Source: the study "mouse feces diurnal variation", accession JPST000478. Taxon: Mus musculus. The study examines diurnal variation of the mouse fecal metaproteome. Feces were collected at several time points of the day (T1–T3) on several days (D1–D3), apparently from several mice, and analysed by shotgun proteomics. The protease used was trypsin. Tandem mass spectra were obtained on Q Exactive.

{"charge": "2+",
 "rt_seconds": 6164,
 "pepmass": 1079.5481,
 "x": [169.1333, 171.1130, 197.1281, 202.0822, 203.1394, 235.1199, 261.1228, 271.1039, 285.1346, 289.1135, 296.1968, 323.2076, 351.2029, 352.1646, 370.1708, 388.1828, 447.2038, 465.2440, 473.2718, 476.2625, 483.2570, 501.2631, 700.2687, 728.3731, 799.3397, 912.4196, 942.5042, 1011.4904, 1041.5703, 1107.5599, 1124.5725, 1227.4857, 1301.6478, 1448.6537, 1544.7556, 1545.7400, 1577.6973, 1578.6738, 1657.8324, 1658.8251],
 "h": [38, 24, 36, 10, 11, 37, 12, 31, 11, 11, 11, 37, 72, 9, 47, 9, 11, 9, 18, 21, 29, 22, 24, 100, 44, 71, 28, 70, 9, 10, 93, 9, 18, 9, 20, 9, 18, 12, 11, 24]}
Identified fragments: 728.3731 y7+ | 942.5042 y9+ | 1041.5703 y10+ | 1301.6478 y12+ | 1544.7556 y14+ | 1657.8324 y15+ | 202.0822 b3+ | 289.1135 b4+ | 388.1828 b5+ | 501.2631 b6+ | 271.1039 b4-H2O+ | 370.1708 b5-H2O+ | 483.2570 b6-H2O+ | 473.2718 a6+ | 476.2625 PHVAA internal
Proposed peptides:
* SGGSVLLNEMEVTLPHVAASF	high
Mods: none | Molecular formula: C95H152N24O31S | Calculated mass: 2157.0776 Da | Error: +1.9 ppm | Intensity explained: 35% | Cleavages seen: 9 of 20 | Species: Mus musculus | Stretches of unproven order: S1-G3, N8-E9, M10-E11, T13-L14, P15-F21